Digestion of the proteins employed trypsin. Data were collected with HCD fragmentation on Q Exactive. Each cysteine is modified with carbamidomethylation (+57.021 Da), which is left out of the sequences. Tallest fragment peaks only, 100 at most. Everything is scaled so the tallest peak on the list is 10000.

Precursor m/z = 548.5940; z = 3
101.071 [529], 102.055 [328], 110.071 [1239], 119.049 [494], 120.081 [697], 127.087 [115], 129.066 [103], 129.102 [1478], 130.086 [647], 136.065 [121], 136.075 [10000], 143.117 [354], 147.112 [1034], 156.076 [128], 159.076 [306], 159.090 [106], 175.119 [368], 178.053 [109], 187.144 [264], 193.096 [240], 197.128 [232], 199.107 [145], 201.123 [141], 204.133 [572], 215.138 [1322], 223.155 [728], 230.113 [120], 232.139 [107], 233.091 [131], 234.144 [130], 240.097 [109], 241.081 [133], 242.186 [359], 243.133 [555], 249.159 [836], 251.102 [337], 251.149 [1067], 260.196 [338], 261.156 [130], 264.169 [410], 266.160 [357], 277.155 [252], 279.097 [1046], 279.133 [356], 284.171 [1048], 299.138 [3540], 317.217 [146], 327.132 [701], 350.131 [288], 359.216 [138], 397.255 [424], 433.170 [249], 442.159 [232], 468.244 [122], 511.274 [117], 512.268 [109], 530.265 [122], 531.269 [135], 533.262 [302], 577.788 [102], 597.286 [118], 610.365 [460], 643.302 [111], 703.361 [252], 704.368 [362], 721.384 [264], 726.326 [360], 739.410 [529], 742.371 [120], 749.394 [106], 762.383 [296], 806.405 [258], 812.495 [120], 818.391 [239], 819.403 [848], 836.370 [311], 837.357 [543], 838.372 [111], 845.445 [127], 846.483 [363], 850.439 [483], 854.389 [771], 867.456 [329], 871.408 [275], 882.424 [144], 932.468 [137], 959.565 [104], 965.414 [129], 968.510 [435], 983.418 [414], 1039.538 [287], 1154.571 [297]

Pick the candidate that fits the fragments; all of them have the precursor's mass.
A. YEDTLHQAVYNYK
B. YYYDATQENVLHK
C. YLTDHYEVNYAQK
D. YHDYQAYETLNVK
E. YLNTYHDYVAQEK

It is B, YYYDATQENVLHK.

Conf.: firm, 99%
Assigned peaks: 147.112 = y1 +K, 284.171 = y2 +H, 397.255 = y3 +L, 610.365 = y5 +NV, 739.410 = y6 +E, 867.456 = y7 +Q, 968.510 = y8 +T, 1039.538 = y9 +A, 1154.571 = y10 +D, 577.788 = y10(2+), 327.132 = b2 +YY, 129.102 = y1-H2O, 130.086 = y1-NH3, 266.160 = y2-H2O, 721.384 = y6-H2O, 850.439 = y7-NH3, 511.274 = y9-H2O(2+), 299.138 = a2, 223.155 = LH-CO internal, 230.113 = TQ internal, 251.102 = YD-CO internal, 251.149 = LH internal, 279.097 = YD internal, 350.131 = YDA internal, 442.159 = YYD internal, 101.071 = imm Q, 102.055 = imm E, 110.071 = imm H, 136.075 = imm Y